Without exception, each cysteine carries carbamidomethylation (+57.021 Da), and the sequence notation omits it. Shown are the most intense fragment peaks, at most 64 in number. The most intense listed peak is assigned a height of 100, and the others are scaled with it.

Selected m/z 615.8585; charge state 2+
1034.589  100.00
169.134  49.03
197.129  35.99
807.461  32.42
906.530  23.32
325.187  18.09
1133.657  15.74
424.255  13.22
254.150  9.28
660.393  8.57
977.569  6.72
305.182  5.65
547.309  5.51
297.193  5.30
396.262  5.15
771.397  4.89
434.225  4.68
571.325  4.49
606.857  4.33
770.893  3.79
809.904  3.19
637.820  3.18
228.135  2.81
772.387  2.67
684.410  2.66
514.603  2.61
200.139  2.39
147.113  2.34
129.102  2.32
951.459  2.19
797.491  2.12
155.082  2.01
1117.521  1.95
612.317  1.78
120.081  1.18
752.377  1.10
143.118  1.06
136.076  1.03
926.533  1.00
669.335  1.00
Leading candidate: PVGAVFLLESAK (confidence 0.99)
Mods: none | Chemical formula: C58H95N13O16 | Intensity explained: 92% | Bonds covered: 10 of 11 | Precursor neutral mass: 1229.702 Da | Residues whose order the peaks leave open: S10-A11
Ion assignments: 147.113 y1 | 305.182 y3 | 434.225 y4 | 547.309 y5 | 660.393 y6 | 807.461 y7 | 906.530 y8 | 977.569 y9 | 1034.589 y10 | 1133.657 y11 | 197.129 b2 | 254.150 b3 | 325.187 b4 | 424.255 b5 | 571.325 b6 | 684.410 b7 | 797.491 b8 | 926.533 b9 | 129.102 y1-H2O | 200.139 y2-H2O | 169.134 a2 | 297.193 a4 | 396.262 a5 | 606.857 prec-H2O++ | 228.135 internal-VGA | 120.081 F immonium

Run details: Taxonomy: Homo sapiens. Acquired with HCD fragmentation.